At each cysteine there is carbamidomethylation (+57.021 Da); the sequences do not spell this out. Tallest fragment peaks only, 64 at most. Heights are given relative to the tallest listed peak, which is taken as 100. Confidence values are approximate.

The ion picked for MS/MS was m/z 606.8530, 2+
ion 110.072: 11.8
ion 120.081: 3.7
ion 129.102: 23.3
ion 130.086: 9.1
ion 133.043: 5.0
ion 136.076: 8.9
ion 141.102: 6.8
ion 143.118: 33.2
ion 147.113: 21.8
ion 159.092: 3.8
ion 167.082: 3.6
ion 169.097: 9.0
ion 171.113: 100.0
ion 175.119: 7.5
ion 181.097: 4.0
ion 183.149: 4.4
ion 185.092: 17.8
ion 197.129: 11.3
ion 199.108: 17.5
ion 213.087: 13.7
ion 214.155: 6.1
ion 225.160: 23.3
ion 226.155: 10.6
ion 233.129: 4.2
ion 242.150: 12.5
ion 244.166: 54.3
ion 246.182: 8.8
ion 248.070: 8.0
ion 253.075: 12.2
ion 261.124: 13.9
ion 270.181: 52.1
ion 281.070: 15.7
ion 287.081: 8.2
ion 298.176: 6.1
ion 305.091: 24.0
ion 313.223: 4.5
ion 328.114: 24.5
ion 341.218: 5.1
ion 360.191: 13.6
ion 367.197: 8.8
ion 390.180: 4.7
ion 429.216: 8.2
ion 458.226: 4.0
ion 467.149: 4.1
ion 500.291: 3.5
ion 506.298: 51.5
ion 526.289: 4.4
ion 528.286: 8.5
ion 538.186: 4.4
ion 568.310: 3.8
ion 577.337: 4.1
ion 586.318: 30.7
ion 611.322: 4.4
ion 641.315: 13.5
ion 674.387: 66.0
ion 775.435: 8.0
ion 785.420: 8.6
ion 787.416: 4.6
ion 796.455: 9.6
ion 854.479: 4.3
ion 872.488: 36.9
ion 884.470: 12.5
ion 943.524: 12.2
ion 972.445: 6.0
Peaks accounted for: 147.11 [y1] | 246.18 [y2] | 506.30 [y4] | 577.34 [y5] | 674.39 [y6] | 775.44 [y7] | 872.49 [y8] | 943.52 [y9] | 171.11 [b2] | 270.18 [b3] | 341.22 [b4] | 129.10 [y1-H2O] | 130.09 [y1-NH3] | 854.48 [y8-H2O] | 143.12 [a2] | 313.22 [a4] | 141.10 [internal-AP-CO] | 169.10 [internal-AP] | 181.10 [internal-PT-H2O] | 199.11 [internal-PT] | 233.13 [internal-PY-CO] | 242.15 [internal-AVA] | 261.12 [internal-PY] | 360.19 [internal-PYV] | 367.20 [internal-APTP] | 429.22 [internal-PAPY] | 136.08 [imm Y]
Top candidate: VAVAPTPAPYVK
Reliability: near certain
Competing matches: none
Molecular formula: C58H93N13O15 | Matched intensity: 58% | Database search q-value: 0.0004

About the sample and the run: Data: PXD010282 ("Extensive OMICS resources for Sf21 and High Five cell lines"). The study covers Spodoptera frugiperda and Trichoplusia ni. Recorded for this sample: strain: Sf21; material: cells; extract: tryptic peptides, high pH reversed-phase prefractionated; method: MaxQuant Andromeda peak list, HCD FTMS. Protease used: trypsin. Note that fragments of known charge are reported as if singly charged.